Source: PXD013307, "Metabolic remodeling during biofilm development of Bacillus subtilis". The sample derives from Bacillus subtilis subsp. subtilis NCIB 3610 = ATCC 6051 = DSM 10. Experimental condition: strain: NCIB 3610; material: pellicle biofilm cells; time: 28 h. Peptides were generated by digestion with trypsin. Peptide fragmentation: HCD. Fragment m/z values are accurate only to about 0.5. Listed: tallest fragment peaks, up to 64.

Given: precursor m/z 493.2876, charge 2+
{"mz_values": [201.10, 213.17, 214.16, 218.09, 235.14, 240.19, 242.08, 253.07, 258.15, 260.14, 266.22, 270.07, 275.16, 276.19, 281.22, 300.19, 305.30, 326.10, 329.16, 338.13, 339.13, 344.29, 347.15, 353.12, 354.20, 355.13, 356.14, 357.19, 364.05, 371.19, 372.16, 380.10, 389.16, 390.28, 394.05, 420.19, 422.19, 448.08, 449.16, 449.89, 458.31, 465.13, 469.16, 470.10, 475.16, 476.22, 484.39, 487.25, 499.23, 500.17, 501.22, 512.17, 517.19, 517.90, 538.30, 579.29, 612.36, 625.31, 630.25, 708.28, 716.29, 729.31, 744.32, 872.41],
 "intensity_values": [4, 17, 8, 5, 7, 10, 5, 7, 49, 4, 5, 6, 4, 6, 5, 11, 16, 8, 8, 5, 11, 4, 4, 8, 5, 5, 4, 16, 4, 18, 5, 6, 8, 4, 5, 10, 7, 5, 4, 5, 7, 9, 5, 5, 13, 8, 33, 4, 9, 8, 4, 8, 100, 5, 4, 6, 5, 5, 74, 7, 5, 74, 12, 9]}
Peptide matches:
- QINLQIEK (confidence 0.98)
Chemical formula: C43H76N12O14
Mass error: +0.3 ppm
Source protein: Glutamine transport ATP-binding protein GlnQ (glnQ, O34677)
Position in protein: 19-26
Stretches of unproven order: Q1-I2, E7-K8
Fragment assignments:
517.19  y4
630.25  y5
258.15  y2-H2O
484.39  precursor-H2O^2+
371.19  y3-H2O
744.32  y6
339.13  b3-NH3
499.23  y4-H2O
389.16  y3
276.19  y2
579.29  b5-H2O
612.36  y5-H2O
338.13  b3-H2O
242.08  b2
469.16  b4